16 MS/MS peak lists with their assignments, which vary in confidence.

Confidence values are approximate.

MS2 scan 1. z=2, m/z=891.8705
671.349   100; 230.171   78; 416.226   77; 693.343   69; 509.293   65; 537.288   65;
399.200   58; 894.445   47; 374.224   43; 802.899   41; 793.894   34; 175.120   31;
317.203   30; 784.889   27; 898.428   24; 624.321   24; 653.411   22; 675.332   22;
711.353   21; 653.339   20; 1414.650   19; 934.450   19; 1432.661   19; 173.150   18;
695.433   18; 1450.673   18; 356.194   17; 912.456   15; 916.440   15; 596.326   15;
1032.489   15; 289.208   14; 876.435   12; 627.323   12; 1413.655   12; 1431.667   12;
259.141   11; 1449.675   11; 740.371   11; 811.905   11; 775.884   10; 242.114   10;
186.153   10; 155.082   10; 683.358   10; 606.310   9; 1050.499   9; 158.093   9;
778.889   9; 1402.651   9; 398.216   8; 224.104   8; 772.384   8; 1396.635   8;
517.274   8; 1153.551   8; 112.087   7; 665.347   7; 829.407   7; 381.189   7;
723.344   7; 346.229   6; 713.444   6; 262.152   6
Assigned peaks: {"175.120": "y1 +R", "262.152": "y2 +S", "416.226": "y4 +PG", "517.274": "y5 +T", "671.349": "y7 +PG", "317.203": "b1 +(+229.16)-S", "374.224": "b2 +G", "537.288": "b3 +Y", "624.321": "b4 +S", "158.093": "y1-NH3", "398.216": "y4-H2O", "399.200": "y4-NH3", "653.339": "y7-H2O", "740.371": "y8-H3PO4", "894.445": "y10-H3PO4", "606.310": "b4-H2O", "693.343": "b5-H3PO4", "289.208": "a1", "346.229": "a2", "509.293": "a3", "596.326": "a4", "155.082": "internal PG", "224.104": "internal PGS-H2O", "242.114": "internal PGS", "112.087": "immonium R-NH3", "230.171": "tag ion"}
Sequences that fit:
1. (+229.16)-SGYSS(+79.97)PGS(+79.97)PGTPGSR, medium, 80%
2. (+229.16)-SGYSS(+79.97)PGSPGT(+79.97)PGSR, very low, 15%
Taxon: Mus musculus
Precursor neutral mass: 1781.726 Da

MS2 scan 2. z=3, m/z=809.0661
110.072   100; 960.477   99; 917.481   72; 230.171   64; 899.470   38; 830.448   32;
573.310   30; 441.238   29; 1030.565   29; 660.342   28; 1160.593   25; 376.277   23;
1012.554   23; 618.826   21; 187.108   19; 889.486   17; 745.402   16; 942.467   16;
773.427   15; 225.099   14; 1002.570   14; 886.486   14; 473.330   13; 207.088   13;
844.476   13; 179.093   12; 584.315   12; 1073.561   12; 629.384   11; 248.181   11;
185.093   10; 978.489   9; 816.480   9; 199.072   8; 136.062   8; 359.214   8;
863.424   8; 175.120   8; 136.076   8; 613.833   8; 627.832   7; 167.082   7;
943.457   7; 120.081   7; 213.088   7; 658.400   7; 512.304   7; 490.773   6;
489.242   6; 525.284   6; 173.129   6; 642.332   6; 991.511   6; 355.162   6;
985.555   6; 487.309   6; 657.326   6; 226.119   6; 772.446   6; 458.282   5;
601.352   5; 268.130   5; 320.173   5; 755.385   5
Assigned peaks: {"175.120": "y1 +R", "359.214": "b1 +(+229.16)-E", "458.282": "b2 +V", "573.310": "b3 +D", "660.342": "b4 +S", "773.427": "b5 +L", "830.448": "b6 +G", "917.481": "b7 +S", "1030.565": "b8 +I", "584.315": "b9++ +H", "627.832": "b10++ +S", "489.242": "y5-H3PO4", "863.424": "y9-H3PO4", "960.477": "y10-H3PO4", "1073.561": "y11-H3PO4", "1160.593": "y12-H3PO4", "642.332": "b4-H2O", "899.470": "b7-H2O", "1012.554": "b8-H2O", "618.826": "b10-H2O++", "889.486": "a7", "1002.570": "a8", "167.082": "internal PS-H2O", "185.093": "internal PS", "187.108": "internal SV", "207.088": "internal HS-H2O", "225.099": "internal HS", "110.072": "immonium H", "230.171": "tag ion"}
Sequences that fit:
1. (+229.16)-EVDSLGSIHSIPSTSVS(+79.97)TGSR, very low, 30%
2. (+229.16)-EVDSLGSIHSIPSTS(+79.97)VSTGSR, very low, 15%
3. (+229.16)-EVDSLGSIHSIPSTSVST(+79.97)GSR, very low, 15%
4. (+229.16)-EVDSLGSIHSIPSTSVSTGS(+79.97)R, very low, 15%
Precursor neutral mass: 2424.176 Da

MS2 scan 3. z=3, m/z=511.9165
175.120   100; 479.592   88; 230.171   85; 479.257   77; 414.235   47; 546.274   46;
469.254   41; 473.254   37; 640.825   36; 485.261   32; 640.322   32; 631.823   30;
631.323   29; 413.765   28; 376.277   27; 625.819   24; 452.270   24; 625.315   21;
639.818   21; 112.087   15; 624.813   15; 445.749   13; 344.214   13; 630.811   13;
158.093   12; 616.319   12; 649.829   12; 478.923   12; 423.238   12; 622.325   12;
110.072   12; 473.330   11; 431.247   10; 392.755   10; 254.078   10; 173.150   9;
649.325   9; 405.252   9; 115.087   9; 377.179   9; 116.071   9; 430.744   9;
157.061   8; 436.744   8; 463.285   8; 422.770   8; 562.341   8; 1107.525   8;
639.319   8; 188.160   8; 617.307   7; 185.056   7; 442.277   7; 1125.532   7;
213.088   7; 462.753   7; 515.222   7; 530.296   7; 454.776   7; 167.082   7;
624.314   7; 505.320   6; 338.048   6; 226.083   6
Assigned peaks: {"175.120": "y1 +R", "377.179": "y3 +SD", "344.214": "b1 +(+229.16)-N", "431.247": "b2 +S", "546.274": "b3 +D", "452.270": "b4++ +K(+229.16)", "158.093": "y1-NH3", "445.749": "y6-H3PO4++", "530.296": "b6-H3PO4++", "631.323": "b8-H3PO4++", "479.257": "precursor-H3PO4+++", "112.087": "immonium R-NH3", "230.171": "tag ion", "479.592": "precursor-H3PO4+++ 13C", "631.823": "b8-H3PO4++ 13C"}
Sequences that fit:
1. (+229.16)-NSDK(+229.16)SS(+79.97)SDR, medium, 70%
2. (+229.16)-NSDK(+229.16)S(+79.97)SSDR, very low, 25%
Taxon: Mus musculus
Precursor neutral mass: 1532.728 Da

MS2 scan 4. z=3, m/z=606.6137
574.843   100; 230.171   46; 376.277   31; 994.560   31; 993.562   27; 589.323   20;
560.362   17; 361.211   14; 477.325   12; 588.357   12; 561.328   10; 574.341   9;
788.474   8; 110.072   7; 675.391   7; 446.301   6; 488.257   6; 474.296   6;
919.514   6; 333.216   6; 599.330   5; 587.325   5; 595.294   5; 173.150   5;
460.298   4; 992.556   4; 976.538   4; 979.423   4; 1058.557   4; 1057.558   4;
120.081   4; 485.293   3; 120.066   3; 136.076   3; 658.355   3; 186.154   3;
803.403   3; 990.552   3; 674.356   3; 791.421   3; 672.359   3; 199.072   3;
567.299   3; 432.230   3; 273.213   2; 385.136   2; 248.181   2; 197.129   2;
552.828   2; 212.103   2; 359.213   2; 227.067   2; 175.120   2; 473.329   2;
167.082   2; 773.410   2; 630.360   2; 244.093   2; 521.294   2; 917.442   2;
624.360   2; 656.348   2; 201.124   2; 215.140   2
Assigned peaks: -
Sequences that fit: unassigned
Precursor neutral mass: 1816.819 Da

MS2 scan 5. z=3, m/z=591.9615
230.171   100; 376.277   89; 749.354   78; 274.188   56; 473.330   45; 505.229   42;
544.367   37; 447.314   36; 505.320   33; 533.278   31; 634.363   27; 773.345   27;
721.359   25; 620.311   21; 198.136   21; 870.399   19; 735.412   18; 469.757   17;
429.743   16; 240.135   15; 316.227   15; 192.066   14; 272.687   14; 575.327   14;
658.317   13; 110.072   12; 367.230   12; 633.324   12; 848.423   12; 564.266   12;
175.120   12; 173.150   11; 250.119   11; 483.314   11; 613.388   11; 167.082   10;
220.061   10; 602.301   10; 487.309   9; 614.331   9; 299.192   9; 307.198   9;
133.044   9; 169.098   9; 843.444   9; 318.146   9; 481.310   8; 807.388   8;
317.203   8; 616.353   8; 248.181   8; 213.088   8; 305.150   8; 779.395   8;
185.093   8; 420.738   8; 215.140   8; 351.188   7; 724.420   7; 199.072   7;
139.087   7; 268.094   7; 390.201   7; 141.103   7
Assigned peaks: -
Sequences that fit: not identified
Precursor neutral mass: 1772.863 Da

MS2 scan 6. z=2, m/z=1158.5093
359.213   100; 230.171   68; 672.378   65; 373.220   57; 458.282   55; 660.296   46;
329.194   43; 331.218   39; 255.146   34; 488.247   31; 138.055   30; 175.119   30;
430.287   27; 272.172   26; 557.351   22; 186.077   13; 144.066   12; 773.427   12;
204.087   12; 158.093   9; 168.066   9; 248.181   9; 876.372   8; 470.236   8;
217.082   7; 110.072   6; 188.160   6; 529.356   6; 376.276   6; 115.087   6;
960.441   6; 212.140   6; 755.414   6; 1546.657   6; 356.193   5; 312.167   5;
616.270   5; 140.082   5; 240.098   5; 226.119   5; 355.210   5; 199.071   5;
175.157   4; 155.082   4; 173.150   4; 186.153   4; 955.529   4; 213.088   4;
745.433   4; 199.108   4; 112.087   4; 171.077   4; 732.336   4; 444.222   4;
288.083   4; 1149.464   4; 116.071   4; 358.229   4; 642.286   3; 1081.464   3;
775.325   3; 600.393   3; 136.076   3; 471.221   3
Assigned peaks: {"175.119": "y1 +R", "272.172": "y2 +P", "373.220": "y3 +T", "488.247": "y4 +D", "660.296": "y6 +GD", "775.325": "y7 +D", "876.372": "y8 +T", "1149.464": "y11 +GSE", "359.213": "b1 +(+229.16)-E", "458.282": "b2 +V", "557.351": "b3 +V", "672.378": "b4 +D", "773.427": "b5 +T", "158.093": "y1-NH3", "255.146": "y2-NH3", "355.210": "y3-H2O", "356.193": "y3-NH3", "470.236": "y4-H2O", "471.221": "y4-NH3", "642.286": "y6-H2O", "1546.657": "y15-H3PO4", "755.414": "b5-H2O", "955.529": "b7-H3PO4", "331.218": "a1", "430.287": "a2", "529.356": "a3", "745.433": "a5", "199.071": "internal DT-H2O", "199.108": "internal TP", "217.082": "internal DT", "288.083": "internal DGD", "112.087": "immonium R-NH3", "230.171": "tag ion"}
Sequences that fit:
1. (+229.16)-EVVDTLS(+79.97)NGSETDGDDTPR, fairly high, 95%
Mods: a TMT 6/10/11-plex tag on the N-terminus and phosphorylation on S7
Elemental formula: C87[13C]4H148N24[15N]O43P
Matched intensity: 75%
Taxon: Mus musculus
Precursor neutral mass: 2315.004 Da
Residues the ladder does not order: L6-N8, G9-E11, G14-D15

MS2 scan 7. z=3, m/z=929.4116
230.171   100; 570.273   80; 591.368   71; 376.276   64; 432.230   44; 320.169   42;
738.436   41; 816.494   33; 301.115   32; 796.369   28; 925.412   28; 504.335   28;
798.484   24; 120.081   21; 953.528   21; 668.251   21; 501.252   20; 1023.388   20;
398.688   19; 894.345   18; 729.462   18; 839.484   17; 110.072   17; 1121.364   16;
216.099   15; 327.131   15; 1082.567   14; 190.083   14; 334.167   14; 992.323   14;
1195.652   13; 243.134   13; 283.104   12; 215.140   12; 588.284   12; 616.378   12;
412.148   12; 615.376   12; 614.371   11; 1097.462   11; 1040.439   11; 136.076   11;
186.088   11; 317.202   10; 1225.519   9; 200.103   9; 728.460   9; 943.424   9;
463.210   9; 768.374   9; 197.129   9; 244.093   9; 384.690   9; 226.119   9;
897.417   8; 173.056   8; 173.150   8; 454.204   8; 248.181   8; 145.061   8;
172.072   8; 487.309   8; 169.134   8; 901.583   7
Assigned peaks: {"376.276": "y1 +K(+229.16)", "504.335": "y2 +Q", "591.368": "y3 +S", "738.436": "y4 +F", "839.484": "y5 +T", "953.528": "y6 +N", "1082.567": "y7 +E", "1195.652": "y8 +L", "317.202": "b1 +(+229.16)-S", "432.230": "b2 +D", "992.323": "b6", "1121.364": "b7 +E", "487.309": "y2-NH3", "501.252": "b3-H3PO4", "668.251": "b4-H3PO4", "894.345": "b6-H3PO4", "1023.388": "b7-H3PO4", "301.115": "internal N(+0.98)GQ", "120.081": "immonium F", "230.171": "tag ion"}
Sequences that fit:
1. (+229.16)-SDS(+79.97)S(+79.97)PEEN(+0.98)GQAVLENTFSQK(+229.16), medium, 80%
2. (+229.16)-SDS(+79.97)S(+79.97)PEENGQ(+0.98)AVLENTFSQK(+229.16), very low, 5%
Precursor neutral mass: 2785.213 Da

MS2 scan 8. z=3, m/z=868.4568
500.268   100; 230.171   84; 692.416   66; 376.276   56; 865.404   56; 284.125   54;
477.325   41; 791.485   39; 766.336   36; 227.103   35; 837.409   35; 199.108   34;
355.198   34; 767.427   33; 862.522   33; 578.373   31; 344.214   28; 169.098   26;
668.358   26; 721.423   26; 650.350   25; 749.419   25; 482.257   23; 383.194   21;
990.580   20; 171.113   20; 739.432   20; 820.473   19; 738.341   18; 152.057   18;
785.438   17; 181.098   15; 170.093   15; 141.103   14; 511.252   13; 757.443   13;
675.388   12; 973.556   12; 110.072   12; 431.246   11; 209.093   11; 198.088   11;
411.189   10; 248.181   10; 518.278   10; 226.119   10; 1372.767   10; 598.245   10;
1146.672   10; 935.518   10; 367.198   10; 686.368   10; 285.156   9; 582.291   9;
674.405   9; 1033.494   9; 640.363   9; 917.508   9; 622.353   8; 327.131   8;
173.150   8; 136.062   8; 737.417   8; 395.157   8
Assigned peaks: {"376.276": "y1 +K(+229.16)", "477.325": "y2 +T", "578.373": "y3 +T", "692.416": "y4 +N", "791.485": "y5 +V", "862.522": "y6 +A", "990.580": "y7 +Q", "1146.672": "y9 +GV", "1372.767": "y11 +PE", "737.417": "y12++ +T", "344.214": "b1 +(+229.16)-N", "431.246": "b2 +S", "598.245": "b3 +S(+79.97)", "766.336": "b5 +PA", "865.404": "b6 +V", "1033.494": "b8 +PA", "674.405": "y4-H2O", "675.388": "y4-NH3", "973.556": "y7-NH3", "500.268": "b3-H3PO4", "668.358": "b5-H3PO4", "767.427": "b6-H3PO4", "935.518": "b8-H3PO4", "738.341": "a5", "837.409": "a6", "141.103": "internal PA-CO", "169.098": "internal PA", "171.113": "internal AV", "181.098": "internal PT-H2O", "199.108": "internal PT", "209.093": "internal PE-H2O", "227.103": "internal PE", "284.125": "internal PEG", "285.156": "internal GVQ", "367.198": "internal PAPT", "383.194": "internal PEGV", "511.252": "internal PEGVQ", "582.291": "internal PEGVQA", "230.171": "tag ion"}
Sequences that fit:
1. (+229.16)-NSS(+79.97)PAVPAPTPEGVQAVNTTK(+229.16), high, 98%
Mods: a TMT 6/10/11-plex tag on the N-terminus, phosphorylation on S3 and a TMT 6/10/11-plex tag on K21
Elemental formula: C104[13C]8H186N27[15N]2O39P
Matched intensity: 75%
Taxon: Mus musculus
Precursor neutral mass: 2602.349 Da
Residues the ladder does not order: P4-A5, P7-A8, P11-E12, G13-V14

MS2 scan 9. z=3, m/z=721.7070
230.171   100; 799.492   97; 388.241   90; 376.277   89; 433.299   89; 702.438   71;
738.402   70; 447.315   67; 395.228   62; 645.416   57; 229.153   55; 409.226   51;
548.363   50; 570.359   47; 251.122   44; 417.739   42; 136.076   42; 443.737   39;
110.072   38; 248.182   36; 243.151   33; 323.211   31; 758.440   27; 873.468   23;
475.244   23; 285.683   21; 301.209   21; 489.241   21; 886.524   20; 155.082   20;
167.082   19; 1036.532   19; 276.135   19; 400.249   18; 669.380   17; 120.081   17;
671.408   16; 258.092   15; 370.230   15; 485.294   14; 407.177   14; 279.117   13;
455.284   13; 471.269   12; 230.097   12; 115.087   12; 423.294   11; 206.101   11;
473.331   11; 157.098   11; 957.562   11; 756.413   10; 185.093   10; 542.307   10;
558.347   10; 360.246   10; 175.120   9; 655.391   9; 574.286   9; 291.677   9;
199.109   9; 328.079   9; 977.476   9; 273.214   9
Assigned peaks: {"376.277": "y1 +K(+229.16)", "447.315": "y2 +A", "548.363": "y3 +T", "645.416": "y4 +P", "323.211": "y4++", "702.438": "y5 +G", "799.492": "y6 +P", "400.249": "y6++", "886.524": "y7 +S", "957.562": "y8 +A", "301.209": "b1 +(+229.16)-A", "388.241": "b2 +S", "485.294": "b3 +P", "669.380": "b5 +PS", "370.230": "b2-H2O", "738.402": "b6-H3PO4", "273.214": "a1", "360.246": "a2", "230.171": "tag ion"}
Sequences that fit:
1. (+229.16)-ASPPSS(+79.97)PC(+57.02)LASPGPTAK(+229.16), fairly high, 95%
Mods: a TMT 6/10/11-plex tag on the N-terminus, phosphorylation on S6, carbamidomethylation on C8 and a TMT 6/10/11-plex tag on K17
Elemental formula: C85[13C]8H154N21[15N]2O31PS
Matched intensity: 45%
Taxon: Mus musculus
Precursor neutral mass: 2162.099 Da
Residues the ladder does not order: P4-S5, S6-L9

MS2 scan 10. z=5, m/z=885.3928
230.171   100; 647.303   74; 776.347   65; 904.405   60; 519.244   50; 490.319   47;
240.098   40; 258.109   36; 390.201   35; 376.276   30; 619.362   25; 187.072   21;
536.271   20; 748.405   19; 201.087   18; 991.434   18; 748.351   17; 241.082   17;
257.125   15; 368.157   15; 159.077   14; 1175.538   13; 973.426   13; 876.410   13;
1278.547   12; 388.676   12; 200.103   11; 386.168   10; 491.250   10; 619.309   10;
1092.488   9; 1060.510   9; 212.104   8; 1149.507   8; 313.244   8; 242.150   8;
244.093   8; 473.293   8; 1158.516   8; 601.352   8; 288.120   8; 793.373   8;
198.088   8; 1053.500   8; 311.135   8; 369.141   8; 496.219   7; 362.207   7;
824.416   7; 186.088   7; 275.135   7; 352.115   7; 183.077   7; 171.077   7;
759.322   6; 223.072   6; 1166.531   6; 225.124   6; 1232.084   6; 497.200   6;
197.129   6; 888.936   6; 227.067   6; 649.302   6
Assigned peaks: {"376.276": "y1 +K(+229.16)", "490.319": "y2 +N", "619.362": "y3 +E", "748.405": "y4 +E", "390.201": "b1 +(+229.16)-C(+57.02)", "519.244": "b2 +E", "647.303": "b3 +Q", "776.347": "b4 +E", "904.405": "b5 +Q", "991.434": "b6 +S", "1092.488": "b7 +T", "1149.507": "b8 +G", "1278.547": "b9 +E", "473.293": "y2-NH3", "601.352": "y3-H2O", "1060.510": "y7-H3PO4", "1175.538": "y8-H3PO4", "824.416": "y10-H3PO4++", "888.936": "y11-H3PO4++", "1053.500": "y14-H3PO4++", "759.322": "b4-NH3", "973.426": "b6-H2O", "362.207": "a1", "491.250": "a2", "619.309": "a3", "748.351": "a4", "876.410": "a5", "159.077": "internal TG", "183.077": "internal EA-H2O", "186.088": "internal QG", "187.072": "internal GE", "200.103": "internal AQ", "201.087": "internal EA", "240.098": "internal EQ-H2O", "242.150": "internal QL", "244.093": "internal QD", "257.125": "internal AQG", "258.109": "internal EQ", "288.120": "internal TGE", "368.157": "internal QEQ-H2O", "386.168": "internal QEQ", "230.171": "tag ion"}
Sequences that fit:
1. (+229.16)-C(+57.02)EQEQSTGEAQGAEQLQDAEEEK(+229.16)DDS(+79.97)NEEENK(+229.16) with an M+1 precursor, fairly high, 85%
2. (+229.16)-C(+57.02)EQEQSTGEAQGAEQLQ(+0.98)DAEEEK(+229.16)DDS(+79.97)NEEENK(+229.16), very low, 5%
Mods: a TMT 6/10/11-plex tag on the N-terminus, carbamidomethylation on C1, a TMT 6/10/11-plex tag on K23, phosphorylation on S26 and a TMT 6/10/11-plex tag on K32
Elemental formula: C165[13C]12H281N45[15N]3O79PS
Matched intensity: 83%
Taxon: Mus musculus
Precursor neutral mass: 4421.928 Da (M+1 peak)
Residues the ladder does not order: A10-E28

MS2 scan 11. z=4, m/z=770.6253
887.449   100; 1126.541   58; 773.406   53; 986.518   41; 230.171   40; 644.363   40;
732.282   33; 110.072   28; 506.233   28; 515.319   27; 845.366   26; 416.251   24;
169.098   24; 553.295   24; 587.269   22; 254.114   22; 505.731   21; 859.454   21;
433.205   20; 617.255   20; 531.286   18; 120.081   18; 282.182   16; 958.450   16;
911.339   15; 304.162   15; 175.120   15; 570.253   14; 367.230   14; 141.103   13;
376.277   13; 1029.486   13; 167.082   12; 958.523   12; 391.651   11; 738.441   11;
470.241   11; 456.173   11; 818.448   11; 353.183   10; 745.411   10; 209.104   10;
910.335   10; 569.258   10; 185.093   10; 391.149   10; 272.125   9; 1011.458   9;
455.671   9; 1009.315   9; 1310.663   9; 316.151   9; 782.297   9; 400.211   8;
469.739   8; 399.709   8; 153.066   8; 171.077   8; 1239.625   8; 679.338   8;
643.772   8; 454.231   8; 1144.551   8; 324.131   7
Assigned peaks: {"175.120": "y1 +R", "304.162": "y2 +E", "433.205": "y3 +E", "416.251": "b1 +(+229.16)-W", "515.319": "b2 +V", "644.363": "b3 +E", "773.406": "b4 +E", "887.449": "b5 +N", "986.518": "b6 +V", "617.255": "y5-H3PO4", "732.282": "y6-H3PO4", "845.366": "y7-H3PO4", "958.450": "y8-H3PO4", "1029.486": "y9-H3PO4", "1126.541": "y10-H3PO4", "1310.663": "y12-H3PO4", "1239.625": "b9-H2O", "745.411": "a4", "859.454": "a5", "958.523": "a6", "141.103": "internal PA-CO", "167.082": "internal PS-H2O", "169.098": "internal PA", "185.093": "internal PS", "254.114": "internal PSS-H2O", "272.125": "internal PSS", "282.182": "internal ALP", "316.151": "internal VTD", "587.269": "internal PSSVTD", "230.171": "tag ion"}
Sequences that fit:
1. (+229.16)-WVEENVPSSVTDVALPALLDS(+79.97)DEER, high, 99%
Mods: a TMT 6/10/11-plex tag on the N-terminus and phosphorylation on S21
Elemental formula: C128[13C]4H209N31[15N]O50P
Matched intensity: 64%
Taxon: Mus musculus
Precursor neutral mass: 3078.472 Da
Residues the ladder does not order: P7-D22

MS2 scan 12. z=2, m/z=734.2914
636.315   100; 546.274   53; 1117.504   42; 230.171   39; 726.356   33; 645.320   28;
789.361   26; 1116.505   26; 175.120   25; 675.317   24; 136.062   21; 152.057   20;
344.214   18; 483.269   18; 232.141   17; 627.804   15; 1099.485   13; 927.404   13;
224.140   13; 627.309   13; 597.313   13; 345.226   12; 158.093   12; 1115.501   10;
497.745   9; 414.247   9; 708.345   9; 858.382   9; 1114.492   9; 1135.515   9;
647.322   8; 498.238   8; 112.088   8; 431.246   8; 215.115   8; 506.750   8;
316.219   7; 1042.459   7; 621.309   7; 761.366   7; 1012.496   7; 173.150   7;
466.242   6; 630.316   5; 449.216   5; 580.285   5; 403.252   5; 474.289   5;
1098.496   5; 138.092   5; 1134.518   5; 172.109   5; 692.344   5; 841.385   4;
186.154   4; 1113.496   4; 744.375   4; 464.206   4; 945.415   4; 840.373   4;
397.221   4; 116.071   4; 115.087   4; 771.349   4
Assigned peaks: {"175.120": "y1 +R", "232.141": "y2 +G", "345.226": "y3 +I", "344.214": "b1 +(+229.16)-N", "431.246": "b2 +S", "546.274": "b3 +D", "675.317": "b4 +E", "789.361": "b5 +N", "158.093": "y1-NH3", "215.115": "y2-NH3", "414.247": "y4-H3PO4", "771.349": "b5-H2O", "858.382": "b6-H3PO4", "316.219": "a1", "403.252": "a2", "647.322": "a4", "761.366": "a5", "112.088": "immonium R-NH3", "230.171": "tag ion"}
Sequences that fit:
1. (+229.16)-NSDENS(+79.97)S(+79.97)IGR, high, 99%
Mods: a TMT 6/10/11-plex tag on the N-terminus, phosphorylation on S6 and phosphorylation on S7
Elemental formula: C48[13C]4H89N16[15N]O28P2
Matched intensity: 35%
Taxon: Mus musculus
Precursor neutral mass: 1466.568 Da
Residues the ladder does not order: none

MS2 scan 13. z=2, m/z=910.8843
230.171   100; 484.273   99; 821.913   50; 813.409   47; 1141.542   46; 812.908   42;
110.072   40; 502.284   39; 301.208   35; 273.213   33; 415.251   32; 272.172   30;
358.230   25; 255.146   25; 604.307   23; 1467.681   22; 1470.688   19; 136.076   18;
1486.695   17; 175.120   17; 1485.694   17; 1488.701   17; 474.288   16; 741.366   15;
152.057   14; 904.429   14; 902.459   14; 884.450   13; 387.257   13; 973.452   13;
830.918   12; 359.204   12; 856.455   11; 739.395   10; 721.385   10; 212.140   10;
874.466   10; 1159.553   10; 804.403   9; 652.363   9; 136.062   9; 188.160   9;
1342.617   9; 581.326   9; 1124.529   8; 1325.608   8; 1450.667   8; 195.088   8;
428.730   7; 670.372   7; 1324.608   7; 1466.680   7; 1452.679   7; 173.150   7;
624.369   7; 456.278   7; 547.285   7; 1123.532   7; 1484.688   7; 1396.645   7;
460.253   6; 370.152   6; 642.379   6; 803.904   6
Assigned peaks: {"175.120": "y1 +R", "272.172": "y2 +P", "359.204": "y3 +S", "460.253": "y4 +T", "547.285": "y5 +S", "604.307": "y6 +G", "741.366": "y7 +H", "904.429": "y8 +Y", "301.208": "b1 +(+229.16)-A", "358.230": "b2 +G", "415.251": "b3 +G", "255.146": "y2-NH3", "973.452": "y9-H3PO4", "1141.542": "y11-H3PO4", "484.273": "b4-H3PO4", "581.326": "b5-H3PO4", "652.363": "b6-H3PO4", "273.213": "a1", "387.257": "a3", "195.088": "internal HG", "110.072": "immonium H", "136.076": "immonium Y", "230.171": "tag ion"}
Sequences that fit:
1. (+229.16)-AGGS(+79.97)PAS(+79.97)YHGSTSPR, fairly high, 90%
2. (+229.16)-AGGSPAS(+79.97)Y(+79.97)HGSTSPR, very low, 10%
Mods: a TMT 6/10/11-plex tag on the N-terminus, phosphorylation on S4 and phosphorylation on S7
Elemental formula: C67[13C]4H112N21[15N]O30P2
Matched intensity: 53%
Taxon: Mus musculus
Precursor neutral mass: 1819.754 Da
Residues the ladder does not order: S4-S7

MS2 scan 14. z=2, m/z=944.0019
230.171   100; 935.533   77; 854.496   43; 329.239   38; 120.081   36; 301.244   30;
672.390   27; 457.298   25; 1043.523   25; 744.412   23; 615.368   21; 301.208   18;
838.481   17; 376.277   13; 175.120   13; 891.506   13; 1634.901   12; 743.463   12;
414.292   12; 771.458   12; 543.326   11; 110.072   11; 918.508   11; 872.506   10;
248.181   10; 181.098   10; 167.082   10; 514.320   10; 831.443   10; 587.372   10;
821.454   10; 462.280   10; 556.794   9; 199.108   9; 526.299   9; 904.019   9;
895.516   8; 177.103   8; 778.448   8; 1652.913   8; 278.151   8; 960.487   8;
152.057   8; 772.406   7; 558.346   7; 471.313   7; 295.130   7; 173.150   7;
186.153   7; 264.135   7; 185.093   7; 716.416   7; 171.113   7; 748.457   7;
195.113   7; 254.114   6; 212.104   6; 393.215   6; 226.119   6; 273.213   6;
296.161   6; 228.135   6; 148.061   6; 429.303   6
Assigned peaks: {"175.120": "y1 +R", "543.326": "y5", "838.481": "y8 +PPT", "935.533": "y9 +P", "329.239": "b1 +(+229.16)-V", "457.298": "b2 +Q", "514.320": "b3 +G", "615.368": "b4 +T", "672.390": "b5 +G", "771.458": "b6 +V", "526.299": "y5-NH3", "821.454": "y8-NH3", "918.508": "y9-NH3", "854.496": "b7-H3PO4", "301.244": "a1", "429.303": "a2", "587.372": "a4", "743.463": "a6", "278.151": "internal PPT-H2O", "296.161": "internal PPT", "393.215": "internal PPPT", "230.171": "tag ion"}
Sequences that fit:
1. (+229.16)-VQGTGVT(+79.97)PPPTPLGTR, high, 99%
Mods: a TMT 6/10/11-plex tag on the N-terminus and phosphorylation on T7
Elemental formula: C77[13C]4H137N21[15N]O27P
Matched intensity: 54%
Taxon: Mus musculus
Precursor neutral mass: 1885.989 Da
Residues the ladder does not order: P9-T11, P12-T15

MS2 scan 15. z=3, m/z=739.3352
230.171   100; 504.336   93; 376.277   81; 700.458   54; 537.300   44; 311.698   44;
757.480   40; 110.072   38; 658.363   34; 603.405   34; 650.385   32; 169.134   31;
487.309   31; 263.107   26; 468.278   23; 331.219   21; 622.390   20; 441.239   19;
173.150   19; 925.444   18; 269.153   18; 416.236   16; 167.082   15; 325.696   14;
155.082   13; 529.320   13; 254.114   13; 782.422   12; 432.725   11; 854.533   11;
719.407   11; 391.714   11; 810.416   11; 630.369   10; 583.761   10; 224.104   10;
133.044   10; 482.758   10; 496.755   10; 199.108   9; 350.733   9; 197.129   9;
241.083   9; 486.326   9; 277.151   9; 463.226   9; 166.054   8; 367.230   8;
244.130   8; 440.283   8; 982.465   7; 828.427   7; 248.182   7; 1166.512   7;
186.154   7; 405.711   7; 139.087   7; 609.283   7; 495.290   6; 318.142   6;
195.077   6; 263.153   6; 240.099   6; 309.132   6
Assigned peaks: -
Sequences that fit: none found
Precursor neutral mass: 2214.984 Da

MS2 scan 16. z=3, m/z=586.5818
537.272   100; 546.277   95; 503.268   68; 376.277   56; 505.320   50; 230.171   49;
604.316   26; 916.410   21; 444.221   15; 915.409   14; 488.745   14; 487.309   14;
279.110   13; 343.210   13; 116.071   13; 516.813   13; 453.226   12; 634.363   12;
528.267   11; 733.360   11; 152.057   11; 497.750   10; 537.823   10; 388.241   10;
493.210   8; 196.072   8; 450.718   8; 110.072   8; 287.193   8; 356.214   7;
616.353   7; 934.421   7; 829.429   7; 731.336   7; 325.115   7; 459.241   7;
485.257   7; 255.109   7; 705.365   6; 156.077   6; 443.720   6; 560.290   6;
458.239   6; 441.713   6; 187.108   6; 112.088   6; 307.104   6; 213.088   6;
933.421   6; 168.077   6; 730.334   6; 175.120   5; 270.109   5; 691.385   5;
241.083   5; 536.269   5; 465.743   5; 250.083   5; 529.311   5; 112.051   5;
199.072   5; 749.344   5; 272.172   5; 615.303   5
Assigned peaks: {"376.277": "y1 +K(+229.16)", "505.320": "y2 +E", "634.363": "y3 +E", "691.385": "y4 +G", "287.193": "b1 +(+229.16)-G", "388.241": "b2 +T", "503.268": "b3 +D", "604.316": "b4 +T", "733.360": "b5 +E", "487.309": "y2-H2O", "616.353": "y3-H2O", "485.257": "b3-H2O", "705.365": "a5", "230.171": "tag ion"}
Sequences that fit:
1. (+229.16)-GTDTES(+79.97)S(+79.97)GEEK(+229.16), high, 99%
Mods: a TMT 6/10/11-plex tag on the N-terminus, phosphorylation on S6, phosphorylation on S7 and a TMT 6/10/11-plex tag on K11
Elemental formula: C59[13C]8H112N14[15N]2O34P2
Matched intensity: 36%
Taxon: Mus musculus
Precursor neutral mass: 1756.724 Da
Residues the ladder does not order: none

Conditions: The sample material stems from Mus musculus. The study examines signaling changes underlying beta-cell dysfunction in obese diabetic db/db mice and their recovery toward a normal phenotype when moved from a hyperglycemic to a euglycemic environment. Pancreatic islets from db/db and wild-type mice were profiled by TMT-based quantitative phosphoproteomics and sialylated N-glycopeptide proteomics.